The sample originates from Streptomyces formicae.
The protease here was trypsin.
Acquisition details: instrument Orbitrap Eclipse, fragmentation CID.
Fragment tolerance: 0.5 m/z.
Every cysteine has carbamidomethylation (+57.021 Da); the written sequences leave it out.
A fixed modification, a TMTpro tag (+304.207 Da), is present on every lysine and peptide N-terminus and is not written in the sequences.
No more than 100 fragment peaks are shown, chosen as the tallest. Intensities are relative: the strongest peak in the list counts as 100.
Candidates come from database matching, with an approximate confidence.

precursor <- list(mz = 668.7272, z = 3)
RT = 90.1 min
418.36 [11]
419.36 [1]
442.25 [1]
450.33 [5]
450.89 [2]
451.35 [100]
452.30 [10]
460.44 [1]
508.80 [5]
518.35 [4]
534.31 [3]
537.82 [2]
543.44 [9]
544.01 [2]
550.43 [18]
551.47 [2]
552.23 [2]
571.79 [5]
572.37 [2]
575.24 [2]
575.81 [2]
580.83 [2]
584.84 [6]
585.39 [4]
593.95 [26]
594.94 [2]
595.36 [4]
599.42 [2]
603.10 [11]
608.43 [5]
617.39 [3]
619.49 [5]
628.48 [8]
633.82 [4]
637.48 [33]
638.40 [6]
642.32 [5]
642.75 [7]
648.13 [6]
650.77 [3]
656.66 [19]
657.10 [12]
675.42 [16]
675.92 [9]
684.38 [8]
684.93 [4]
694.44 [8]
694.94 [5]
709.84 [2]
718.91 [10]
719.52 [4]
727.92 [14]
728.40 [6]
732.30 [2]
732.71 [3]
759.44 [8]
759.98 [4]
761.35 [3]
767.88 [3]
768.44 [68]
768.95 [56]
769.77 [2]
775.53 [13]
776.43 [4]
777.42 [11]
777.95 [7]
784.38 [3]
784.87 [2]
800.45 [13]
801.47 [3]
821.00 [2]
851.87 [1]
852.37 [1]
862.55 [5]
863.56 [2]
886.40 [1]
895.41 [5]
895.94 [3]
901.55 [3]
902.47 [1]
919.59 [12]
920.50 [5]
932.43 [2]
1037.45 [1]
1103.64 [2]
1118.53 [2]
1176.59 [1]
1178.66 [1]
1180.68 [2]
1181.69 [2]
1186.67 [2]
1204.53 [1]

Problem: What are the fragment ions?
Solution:
451.35 → y(1) +K
550.43 → y(2) +V
637.48 → y(3) +S
800.45 → y(4) +Y
418.36 → b(1) +L
628.48 → b(3) +PL
775.53 → b(4) +F
862.55 → b(5) +S
919.59 → b(6) +G
508.80 → b(7)²⁺ +P
1103.64 → b(8) +S
603.10 → b(9)²⁺ +T
684.38 → b(10)²⁺ +Y
727.92 → b(11)²⁺ +S
777.42 → b(12)²⁺ +V
593.95 → b(9)-H2O²⁺
675.42 → b(10)-H2O²⁺
718.91 → b(11)-H2O²⁺
768.44 → b(12)-H2O²⁺
543.44 → y(7)²⁺ or b(8)-H2O²⁺
419.36 → b(1)+i
452.30 → y(1)+i
551.47 → y(2)+i
638.40 → y(3)+i
776.43 → b(4)+i
801.47 → y(4)+i
863.56 → b(5)+i
920.50 → b(6)+i

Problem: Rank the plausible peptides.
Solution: LPLFSGPSTYSVK
Confidence: confident
Close rivals: none

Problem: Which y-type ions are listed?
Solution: y1, y2, y3 and y4.

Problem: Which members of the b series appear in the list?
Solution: b1, b3, b4, b5, b6, b7, b8, b9, b10, b11 and b12.

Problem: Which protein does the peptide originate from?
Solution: Oligopeptide ABC transporter, periplasmic oligopeptide-binding protein OppA (KY5_0067, A0A291Q0Q4), residues 525 to 537.

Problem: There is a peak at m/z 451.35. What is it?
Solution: m/z 451.35, ion y(1), the last residue (K), charge 1+.